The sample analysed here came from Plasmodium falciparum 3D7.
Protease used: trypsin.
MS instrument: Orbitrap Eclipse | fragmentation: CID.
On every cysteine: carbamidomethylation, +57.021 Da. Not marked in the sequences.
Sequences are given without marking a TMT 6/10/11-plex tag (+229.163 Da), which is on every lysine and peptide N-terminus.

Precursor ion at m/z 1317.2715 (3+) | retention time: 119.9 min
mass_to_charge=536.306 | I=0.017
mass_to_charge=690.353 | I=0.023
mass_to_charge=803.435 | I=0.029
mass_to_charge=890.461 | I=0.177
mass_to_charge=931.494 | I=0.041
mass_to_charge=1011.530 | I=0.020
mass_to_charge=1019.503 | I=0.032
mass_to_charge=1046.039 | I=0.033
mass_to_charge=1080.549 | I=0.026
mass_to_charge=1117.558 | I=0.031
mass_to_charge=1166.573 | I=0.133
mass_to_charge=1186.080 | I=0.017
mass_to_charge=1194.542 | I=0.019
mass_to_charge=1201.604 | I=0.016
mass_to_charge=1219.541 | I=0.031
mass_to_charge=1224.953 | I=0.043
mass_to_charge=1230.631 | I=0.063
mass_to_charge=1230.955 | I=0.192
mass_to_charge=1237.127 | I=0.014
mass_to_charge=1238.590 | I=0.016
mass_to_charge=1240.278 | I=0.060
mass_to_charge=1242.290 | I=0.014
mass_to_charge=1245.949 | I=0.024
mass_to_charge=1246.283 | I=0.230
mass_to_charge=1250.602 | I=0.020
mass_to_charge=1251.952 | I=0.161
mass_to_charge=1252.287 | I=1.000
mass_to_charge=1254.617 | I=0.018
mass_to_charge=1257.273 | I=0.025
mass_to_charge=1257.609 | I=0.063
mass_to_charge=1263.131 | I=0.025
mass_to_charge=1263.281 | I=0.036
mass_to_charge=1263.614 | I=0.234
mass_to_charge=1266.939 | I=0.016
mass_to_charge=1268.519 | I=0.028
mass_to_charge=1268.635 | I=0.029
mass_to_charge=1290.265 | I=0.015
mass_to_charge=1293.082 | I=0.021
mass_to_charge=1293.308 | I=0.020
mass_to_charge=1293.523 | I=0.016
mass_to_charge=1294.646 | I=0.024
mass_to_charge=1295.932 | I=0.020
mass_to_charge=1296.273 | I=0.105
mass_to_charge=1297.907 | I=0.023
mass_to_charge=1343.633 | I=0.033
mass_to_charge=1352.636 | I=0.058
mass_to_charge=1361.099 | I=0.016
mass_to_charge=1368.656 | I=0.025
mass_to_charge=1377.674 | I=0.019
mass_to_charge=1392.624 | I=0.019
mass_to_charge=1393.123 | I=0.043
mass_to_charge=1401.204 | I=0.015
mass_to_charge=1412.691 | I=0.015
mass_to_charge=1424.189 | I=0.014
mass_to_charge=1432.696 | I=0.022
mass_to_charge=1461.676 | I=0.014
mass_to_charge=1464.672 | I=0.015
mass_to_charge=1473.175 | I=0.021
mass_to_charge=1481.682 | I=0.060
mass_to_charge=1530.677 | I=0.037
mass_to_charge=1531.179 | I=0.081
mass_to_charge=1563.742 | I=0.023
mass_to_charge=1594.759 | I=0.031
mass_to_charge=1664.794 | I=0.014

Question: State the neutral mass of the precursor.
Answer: Taking the proton mass 1.00728 off the m/z and then multiplying by 3 gives 3948.793 Da.

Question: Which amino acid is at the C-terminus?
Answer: Lysine, written K.

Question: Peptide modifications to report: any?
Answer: Modified: yes (oxidation on M10, phosphorylation on S15 and phosphorylation on S16).

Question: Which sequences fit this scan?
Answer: ETTEIQGEIM(ox)GETKS(ph)S(ph)IEADFEPQECK
Match confidence: 95%

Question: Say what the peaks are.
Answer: 536.306 (y2) | 690.353 (b4) | 803.435 (b5) | 890.461 (y5) | 931.494 (b6) | 1011.530 (b14^2+) | 1019.503 (y6) | 1046.039 (b15-H3PO4^2+) | 1117.558 (b8) | 1166.573 (y7) | 1186.080 (b17-H3PO4^2+) | 1250.602 (b18-H3PO4^2+) | 1295.932 (parent-CH4SO^3+) | 1343.633 (b20-H3PO4^2+) | 1352.636 (y9) | 1377.674 (b10) | 1392.624 (b20^2+) | 1393.123 (b20^2+ isotope) | 1481.682 (y10) | 1530.677 (b22^2+) | 1531.179 (b22^2+ isotope) | 1563.742 (b12) | 1594.759 (y11) | 1664.794 (b13)